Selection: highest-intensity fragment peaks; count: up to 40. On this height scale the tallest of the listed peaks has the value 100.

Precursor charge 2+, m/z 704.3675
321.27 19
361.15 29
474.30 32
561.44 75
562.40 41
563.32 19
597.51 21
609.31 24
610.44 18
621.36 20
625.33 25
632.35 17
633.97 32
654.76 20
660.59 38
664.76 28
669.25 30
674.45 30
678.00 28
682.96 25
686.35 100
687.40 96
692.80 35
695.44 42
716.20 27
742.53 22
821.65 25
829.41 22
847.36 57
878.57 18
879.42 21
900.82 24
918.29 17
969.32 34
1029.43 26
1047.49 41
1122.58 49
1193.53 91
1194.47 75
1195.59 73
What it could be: {"TIADEGFISLWR": "almost certain"}
PTMs: none
Calculated monoisotopic mass: 1406.7194 Da
Error: +0.7 ppm
Matched intensity: 45%
Bonds covered: 8 of 11
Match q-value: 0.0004
Observed mass: 1406.720 Da
Stretches of unproven order: T1-I2, D4-E5, W11-R12
Interpreted peaks: 361.15 [y2], 474.30 [y3], 561.44 [y4], 674.45 [y5], 821.65 [y6], 878.57 [y7], 1122.58 [y9], 1193.53 [y10], 597.51 [y10^2], 847.36 [b8], 1047.49 [b10], 716.20 [b7-18], 829.41 [b8-18], 1029.43 [b10-18], 695.44 [prec-18^2], 1194.47 [y10 M+1]

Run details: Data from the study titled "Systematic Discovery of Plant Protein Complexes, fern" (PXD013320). The sample comes from Ceratopteris richardii. The sample: run type: fraction series; material: frond extract; extract: native extract, size exclusion chromatography. Proteins were subjected to digestion with trypsin. Instrument used: Orbitrap Fusion. Fragment masses are of low resolution, good to about 0.5 m/z.